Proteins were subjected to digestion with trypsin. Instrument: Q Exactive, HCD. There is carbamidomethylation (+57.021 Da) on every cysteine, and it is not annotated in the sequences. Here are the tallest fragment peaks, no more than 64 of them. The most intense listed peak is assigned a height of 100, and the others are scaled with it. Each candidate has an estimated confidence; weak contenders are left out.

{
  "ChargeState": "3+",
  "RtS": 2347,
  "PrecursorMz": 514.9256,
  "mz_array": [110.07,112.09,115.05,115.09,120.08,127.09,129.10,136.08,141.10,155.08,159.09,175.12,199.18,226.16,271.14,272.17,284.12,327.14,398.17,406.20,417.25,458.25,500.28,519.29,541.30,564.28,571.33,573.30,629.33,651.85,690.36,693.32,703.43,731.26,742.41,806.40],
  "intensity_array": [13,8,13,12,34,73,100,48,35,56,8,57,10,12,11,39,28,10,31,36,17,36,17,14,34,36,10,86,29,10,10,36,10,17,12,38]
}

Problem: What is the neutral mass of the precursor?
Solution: 1541.755 Da = 3 × (m/z − 1.00728).

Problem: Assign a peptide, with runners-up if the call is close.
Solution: GPENPK(+114.04)LEM(+15.99)LER (secure, 99%)

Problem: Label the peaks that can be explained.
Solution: 112.09 (immonium R-NH3), 127.09 (a(2)), 155.08 (b(2)), 175.12 (y(1)), 284.12 (b(3)), 398.17 (b(4)), 417.25 (y(3)), 500.28 (y(4)-CH4SO), 541.30 (y(8)-CH4SO++), 564.28 (y(4)), 573.30 (y(8)++), 629.33 (y(5)-CH4SO), 693.32 (y(5)), 742.41 (y(6)-CH4SO), 806.40 (y(6))

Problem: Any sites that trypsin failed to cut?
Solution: None present.

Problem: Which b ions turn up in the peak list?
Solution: b2, b3 and b4.

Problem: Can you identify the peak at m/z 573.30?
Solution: The identity of the m/z 573.30 peak is y(8)++: the last 8 residues (PKLEMLER), charge 2+.